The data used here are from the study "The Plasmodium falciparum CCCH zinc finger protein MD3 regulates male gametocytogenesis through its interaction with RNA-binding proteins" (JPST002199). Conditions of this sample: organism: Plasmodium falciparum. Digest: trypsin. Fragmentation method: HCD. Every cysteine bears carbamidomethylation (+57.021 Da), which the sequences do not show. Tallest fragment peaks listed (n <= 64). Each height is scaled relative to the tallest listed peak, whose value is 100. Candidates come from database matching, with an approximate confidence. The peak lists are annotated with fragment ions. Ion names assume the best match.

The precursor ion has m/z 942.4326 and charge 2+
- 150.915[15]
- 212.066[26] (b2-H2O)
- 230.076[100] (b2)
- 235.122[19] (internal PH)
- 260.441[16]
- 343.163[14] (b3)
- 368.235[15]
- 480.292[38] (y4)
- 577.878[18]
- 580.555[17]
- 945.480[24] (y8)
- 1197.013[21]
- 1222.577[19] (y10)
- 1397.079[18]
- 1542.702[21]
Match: DNISTMNYTNYSPHVK (prob. 90%)
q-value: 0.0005; Stretches of unproven order: D1-N2, S4-M6, N7-Y8, T9-S12, P13-K16